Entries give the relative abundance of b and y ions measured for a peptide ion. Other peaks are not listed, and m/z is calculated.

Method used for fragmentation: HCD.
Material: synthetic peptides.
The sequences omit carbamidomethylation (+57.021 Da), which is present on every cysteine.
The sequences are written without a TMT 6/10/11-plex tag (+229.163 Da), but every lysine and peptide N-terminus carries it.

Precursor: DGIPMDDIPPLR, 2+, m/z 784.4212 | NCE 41
175.119 <43> "y1"
288.203 <2> "y2"
345.197 <40> "b1"
385.256 <10> "y3"
402.219 <74> "b2"
482.309 <59> "y4"
515.303 <66> "b3"
595.393 <100> "y5"
612.355 <2> "b4"
710.420 <19> "y6"
743.396 <2> "b5"
825.446 <3> "y7"
858.423 <10> "b6"
956.487 <3> "y8"
973.450 <43> "b7"
1053.540 <19> "y9"
1086.534 <5> "b8"
1166.624 <1> "y10"
1223.645 <18> "y11"

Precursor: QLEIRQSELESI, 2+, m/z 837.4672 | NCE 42
132.102 <17> "y1"
219.134 <16> "y2"
358.229 <62> "b1"
471.313 <29> "b2"
600.355 <100> "b3"
607.341 <36> "b8 2+"
663.883 <5> "b9 2+"
713.440 <37> "b4"
728.404 <14> "b10 2+"
771.920 <6> "b11 2+"
869.541 <7> "b5"
961.495 <21> "y8"
1074.579 <22> "y9"
1203.622 <11> "y10"
1213.674 <6> "b8"
1316.706 <14> "y11"

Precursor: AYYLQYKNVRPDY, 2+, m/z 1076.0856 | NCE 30
301.207 <20> "b1"
394.161 <1> "y3"
464.271 <20> "b2"
550.262 <7> "y4"
627.334 <20> "b3"
642.351 <3> "y8 2+"
649.330 <4> "y5"
706.380 <3> "y9 2+"
740.418 <11> "b4"
751.924 <4> "b8 2+"
762.922 <2> "y10 2+"
763.373 <5> "y6"
801.458 <4> "b9 2+"
844.454 <4> "y11 2+"
868.477 <8> "b5"
879.509 <33> "b10 2+"
925.986 <6> "y12 2+"
985.549 <100> "b12 2+"
1031.540 <3> "b6"
1120.631 <4> "y7"
1283.695 <5> "y8"
1388.798 <2> "b7"
1411.753 <3> "y9"
1524.837 <3> "y10"
1687.901 <1> "y11"

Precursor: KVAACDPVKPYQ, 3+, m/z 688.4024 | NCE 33
147.076 <7> "y1"
294.218 <3> "b1 2+"
310.140 <5> "y2"
343.752 <6> "b2 2+"
379.270 <11> "b3 2+"
407.193 <17> "y3"
414.789 <7> "b4 2+"
494.804 <9> "b5 2+"
552.318 <100> "b6 2+"
587.428 <3> "b1"
600.844 <4> "b7 2+"
650.378 <7> "b8 2+"
686.497 <1> "b2"
757.534 <2> "b3"
764.450 <9> "y4"
828.571 <2> "b4"
829.007 <17> "b9 2+"
863.519 <2> "y5"
959.065 <1> "b11 2+"
960.572 <21> "y6"
1075.599 <1> "y7"
1103.628 <7> "b6"
1299.750 <1> "b8"
1306.666 <1> "y9"

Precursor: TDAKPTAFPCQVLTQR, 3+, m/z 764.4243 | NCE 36
175.119 <39> "y1"
303.178 <5> "y2"
331.218 <10> "b1"
404.225 <9> "y3"
437.774 <53> "b4 2+"
446.245 <57> "b2"
452.737 <1> "y7 2+"
486.300 <5> "b5 2+"
501.263 <15> "y8 2+"
517.309 <17> "y4"
536.824 <31> "b6 2+"
572.342 <67> "b7 2+"
574.798 <4> "y9 2+"
616.378 <11> "y5"
645.877 <98> "b8 2+"
694.403 <4> "b9 2+"
709.366 <3> "y12 2+"
744.436 <16> "y6"
774.418 <15> "b10 2+"
838.448 <32> "b11 2+"
874.540 <15> "b4"
887.995 <29> "y13 2+"
904.467 <17> "y7"
923.514 <43> "y14 2+"
944.524 <8> "b13 2+"
981.027 <11> "y15 2+"
995.048 <2> "b14 2+"
1001.520 <100> "y8"
1059.077 <16> "b15 2+"
1072.640 <4> "b6"
1143.677 <8> "b7"
1148.588 <26> "y9"
1219.625 <15> "y10"
1290.746 <11> "b8"
1320.673 <6> "y11"
1417.726 <57> "y12"

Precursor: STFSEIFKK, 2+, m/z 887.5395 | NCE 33
317.202 <68> "b1"
376.276 <88> "y1"
418.250 <68> "b2"
497.347 <28> "y4 2+"
561.868 <9> "y5 2+"
565.318 <52> "b3"
605.384 <19> "y6 2+"
652.350 <31> "b4"
678.918 <18> "y7 2+"
699.905 <67> "b8 2+"
729.442 <36> "y8 2+"
733.534 <57> "y2"
781.393 <99> "b5"
880.602 <100> "y3"
894.477 <71> "b6"
993.686 <61> "y4"
1041.545 <28> "b7"
1122.729 <22> "y5"
1209.761 <43> "y6"
1356.829 <27> "y7"
1398.803 <25> "b8"
1457.877 <25> "y8"

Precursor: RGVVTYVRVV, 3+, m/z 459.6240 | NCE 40
118.086 <18> "y1"
193.639 <28> "b1 2+"
217.155 <10> "y2"
222.150 <41> "b2 2+"
271.684 <17> "b3 2+"
321.218 <12> "b4 2+"
371.742 <45> "b5 2+"
373.256 <33> "y3"
386.271 <7> "b1"
453.274 <97> "b6 2+"
472.324 <48> "y4"
502.808 <34> "b7 2+"
542.361 <8> "b3"
635.388 <55> "y5"
736.435 <100> "y6"
742.477 <15> "b5"
835.504 <21> "y7"
905.541 <16> "b6"
934.572 <10> "y8"
991.594 <11> "y9"